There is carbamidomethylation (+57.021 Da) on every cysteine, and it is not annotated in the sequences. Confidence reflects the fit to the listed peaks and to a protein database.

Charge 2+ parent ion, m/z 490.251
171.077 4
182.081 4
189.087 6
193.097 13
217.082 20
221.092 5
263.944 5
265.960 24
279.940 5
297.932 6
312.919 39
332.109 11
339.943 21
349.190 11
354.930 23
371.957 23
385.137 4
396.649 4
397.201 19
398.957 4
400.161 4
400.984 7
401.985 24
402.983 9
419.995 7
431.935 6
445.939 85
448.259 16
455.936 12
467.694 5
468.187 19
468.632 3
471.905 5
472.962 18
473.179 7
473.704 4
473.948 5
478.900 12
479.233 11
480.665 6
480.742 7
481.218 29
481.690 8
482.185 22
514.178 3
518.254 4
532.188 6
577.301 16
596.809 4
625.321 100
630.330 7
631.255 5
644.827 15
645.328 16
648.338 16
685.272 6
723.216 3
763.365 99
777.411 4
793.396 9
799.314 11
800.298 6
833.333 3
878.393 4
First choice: VSYGNVNAR
ID confidence: 90%
Elemental formula: C41H66N14O14
Theoretical neutral mass: 978.4883 Da
Order taken from the database: V1-S2, G4-R9
Annotation:
397.201 y7^2
630.330 y6
793.396 y7

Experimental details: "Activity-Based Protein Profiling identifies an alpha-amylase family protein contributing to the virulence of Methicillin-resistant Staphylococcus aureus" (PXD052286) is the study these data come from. Sample from Staphylococcus aureus. Sample conditions: strain: USA300 JE2; material: cells; medium: tryptic soy agar with 100 mM MgCl2; time: 24 h growth; extract: streptavidin enrichment of probe-labelled proteins. The protein sample was treated with trypsin for digestion. Acquisition details: instrument LTQ Orbitrap, fragmentation CID.